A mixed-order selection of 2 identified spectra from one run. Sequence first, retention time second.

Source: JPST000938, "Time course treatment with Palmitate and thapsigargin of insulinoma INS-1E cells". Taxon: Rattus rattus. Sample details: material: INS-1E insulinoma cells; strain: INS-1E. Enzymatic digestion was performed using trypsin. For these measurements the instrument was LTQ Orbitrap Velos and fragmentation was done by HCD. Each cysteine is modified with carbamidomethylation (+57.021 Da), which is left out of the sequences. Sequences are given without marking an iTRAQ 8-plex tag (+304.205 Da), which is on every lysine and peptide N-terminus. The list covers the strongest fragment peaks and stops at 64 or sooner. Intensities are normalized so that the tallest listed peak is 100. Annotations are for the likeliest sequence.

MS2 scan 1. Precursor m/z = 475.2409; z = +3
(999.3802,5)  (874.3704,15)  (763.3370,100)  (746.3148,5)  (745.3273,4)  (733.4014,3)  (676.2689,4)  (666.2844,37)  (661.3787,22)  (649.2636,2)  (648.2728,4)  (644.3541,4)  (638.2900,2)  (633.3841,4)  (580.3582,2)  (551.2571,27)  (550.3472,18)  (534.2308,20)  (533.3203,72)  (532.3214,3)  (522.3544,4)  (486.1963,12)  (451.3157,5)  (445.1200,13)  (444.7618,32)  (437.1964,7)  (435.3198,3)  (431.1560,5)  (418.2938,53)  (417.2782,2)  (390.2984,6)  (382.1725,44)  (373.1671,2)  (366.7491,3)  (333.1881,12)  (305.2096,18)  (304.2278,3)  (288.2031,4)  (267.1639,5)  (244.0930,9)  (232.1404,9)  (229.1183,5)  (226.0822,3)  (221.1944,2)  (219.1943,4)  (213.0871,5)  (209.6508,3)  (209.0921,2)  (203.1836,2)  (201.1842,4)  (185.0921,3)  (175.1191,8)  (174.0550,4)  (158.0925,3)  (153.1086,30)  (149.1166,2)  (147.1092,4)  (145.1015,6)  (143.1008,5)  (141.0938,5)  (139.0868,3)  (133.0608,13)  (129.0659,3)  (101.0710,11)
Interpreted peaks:
101.0710	immonium Q
158.0925	y1-NH3+
175.1191	y1+
185.0921	PD-CO internal
213.0871	PD internal
232.1404	y2+
244.0930	DQ internal
305.2096	whole tag
333.1881	y3+
373.1671	y6-H2O++
382.1725	y6++
390.2984	a1+
418.2938	b1+
431.1560	PDW(diox) internal
437.1964	y7-H2O++
533.3203	b2+
534.2308	y4-NH3+
551.2571	y4+
633.3841	a3+
644.3541	b3-NH3+
648.2728	y5-H2O+
649.2636	y5-NH3+
661.3787	b3+
666.2844	y5+
745.3273	y6-H2O+
746.3148	y6-NH3+
763.3370	y6+
874.3704	y7-NH3+
Match: LDQPDW(diox)TGR 90%
Retention time: 38.2 min

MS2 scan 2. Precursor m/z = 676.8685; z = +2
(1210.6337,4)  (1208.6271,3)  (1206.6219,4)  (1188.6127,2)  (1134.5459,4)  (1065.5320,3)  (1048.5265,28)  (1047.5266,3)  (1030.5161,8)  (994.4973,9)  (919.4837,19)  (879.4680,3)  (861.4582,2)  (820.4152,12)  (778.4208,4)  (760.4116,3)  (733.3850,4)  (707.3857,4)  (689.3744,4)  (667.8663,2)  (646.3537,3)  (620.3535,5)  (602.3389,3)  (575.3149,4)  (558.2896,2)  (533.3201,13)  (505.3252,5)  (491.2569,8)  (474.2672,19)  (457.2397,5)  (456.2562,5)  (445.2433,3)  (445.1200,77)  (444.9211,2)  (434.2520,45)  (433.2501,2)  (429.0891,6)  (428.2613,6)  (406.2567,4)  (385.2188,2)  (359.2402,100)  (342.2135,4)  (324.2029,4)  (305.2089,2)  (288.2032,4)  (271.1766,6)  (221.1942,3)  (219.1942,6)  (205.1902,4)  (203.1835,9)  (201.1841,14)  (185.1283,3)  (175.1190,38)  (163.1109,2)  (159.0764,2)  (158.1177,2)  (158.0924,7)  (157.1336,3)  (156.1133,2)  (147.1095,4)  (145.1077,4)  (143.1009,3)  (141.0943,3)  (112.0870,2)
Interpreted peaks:
112.0870	immonium R-NH3
157.1336	AL-CO internal
158.0924	y1-NH3+
159.0764	SA internal
175.1190	y1+
185.1283	AL internal
271.1766	y2-NH3+
288.2032	y2+
305.2089	whole tag
342.2135	y3-NH3+
359.2402	y3+
406.2567	a1+
434.2520	b1+
456.2562	y4-H2O+
457.2397	y4-NH3+
474.2672	y4+
505.3252	a2+
533.3201	b2+
558.2896	y5-NH3+
575.3149	y5+
602.3389	b3-H2O+
620.3535	b3+
646.3537	y6+
667.8663	precursor-H2O++
689.3744	b4-H2O+
707.3857	b4+
733.3850	y7+
760.4116	b5-H2O+
778.4208	b5+
820.4152	y8+
861.4582	b6-H2O+
879.4680	b6+
919.4837	y9+
994.4973	b7+
1047.5266	b8-H2O+
1065.5320	b8+
Match: EVSSATN(deam)ALR 99%
Retention time: 29.8 min